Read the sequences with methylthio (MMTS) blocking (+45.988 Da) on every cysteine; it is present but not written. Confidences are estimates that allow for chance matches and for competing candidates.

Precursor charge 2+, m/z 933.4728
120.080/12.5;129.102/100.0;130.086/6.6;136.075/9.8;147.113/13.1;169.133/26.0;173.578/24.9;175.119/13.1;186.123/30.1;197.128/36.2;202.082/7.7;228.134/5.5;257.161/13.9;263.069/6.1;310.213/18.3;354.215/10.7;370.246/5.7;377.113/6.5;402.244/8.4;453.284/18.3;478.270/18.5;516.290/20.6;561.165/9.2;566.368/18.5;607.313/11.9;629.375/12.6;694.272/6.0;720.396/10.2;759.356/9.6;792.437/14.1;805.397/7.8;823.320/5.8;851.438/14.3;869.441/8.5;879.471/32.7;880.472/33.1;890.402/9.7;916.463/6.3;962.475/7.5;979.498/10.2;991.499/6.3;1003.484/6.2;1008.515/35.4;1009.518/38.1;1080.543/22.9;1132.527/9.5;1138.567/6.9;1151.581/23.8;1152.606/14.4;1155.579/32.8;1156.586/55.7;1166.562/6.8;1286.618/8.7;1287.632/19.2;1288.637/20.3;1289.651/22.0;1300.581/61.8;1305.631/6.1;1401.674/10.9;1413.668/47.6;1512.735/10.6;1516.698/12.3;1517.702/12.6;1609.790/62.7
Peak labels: {"y1-H2O": 129.102, "y14": 1609.790, "y11": 1300.581, "y12": 1413.668, "y10": 1151.581, "y9": 1080.543, "y4": 478.270, "b6": 566.368, "int PVI": 310.213, "b5": 453.284, "y7": 851.438, "b3": 257.161, "y1": 147.113, "y5": 607.313, "b4": 354.215, "y13": 1512.735, "y6": 720.396, "y8": 979.498, "y15^2": 869.441, "y14^2": 805.397, "y8-NH3": 962.475, "y1-NH3": 130.086}
Peptide call: AGKPVICATQMLESMIK
Probability correct: 99%
Also possible: n/a
Modified residues: only the fixed ones
Monoisotopic mass: 1864.9283 Da
Bond coverage: 13 of 16
Source protein: Pyruvate kinase PKM (Pkm, P52480)
Residues: 320-336
Protein's organism: Mus musculus
Order not fixed by the main ion series: A1-G2, S14-I16

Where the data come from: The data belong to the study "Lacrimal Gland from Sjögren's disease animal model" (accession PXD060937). Taxon: Mus musculus. Conditions of this sample: material: lacrimal gland; strain: NOR/LtJ (NOD-derived); health: Sjögren's disease model (dry eye); time: 38 weeks of age; extract: urea lysate, S-Trap tryptic digest. Proteolytic enzyme: trypsin. Data were collected with HCD fragmentation on Orbitrap Fusion ETD.